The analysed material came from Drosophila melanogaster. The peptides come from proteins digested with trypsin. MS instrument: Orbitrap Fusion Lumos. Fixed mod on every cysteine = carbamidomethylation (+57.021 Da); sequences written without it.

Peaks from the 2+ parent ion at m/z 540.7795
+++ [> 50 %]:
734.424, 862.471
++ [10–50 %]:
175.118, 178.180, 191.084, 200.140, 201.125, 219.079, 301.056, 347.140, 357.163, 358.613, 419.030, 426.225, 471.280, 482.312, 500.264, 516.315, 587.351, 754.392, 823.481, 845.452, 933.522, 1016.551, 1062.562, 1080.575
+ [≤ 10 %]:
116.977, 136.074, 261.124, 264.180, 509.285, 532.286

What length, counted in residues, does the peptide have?
9 residues long.

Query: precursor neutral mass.
In daltons, 1079.544, from (m/z − 1.00728) × 2.

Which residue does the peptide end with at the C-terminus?
R (arginine).

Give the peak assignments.
175.118 -> y(1) +R | 516.315 -> y(4) +ELV | 587.351 -> y(5) +A | 734.424 -> y(6) +F | 862.471 -> y(7) +Q | 933.522 -> y(8) +A | 219.079 -> b(2) +M[Oxidation]A | 347.140 -> b(3) +Q | 845.452 -> y(7)-NH3 | 191.084 -> a(2)

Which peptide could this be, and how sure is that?
1. M[Oxidation]AQFAELVR [0.99]

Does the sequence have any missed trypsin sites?
No, none.

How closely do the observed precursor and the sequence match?
Compared with the calculated m/z (540.7790), the error amounts to +1.0 ppm.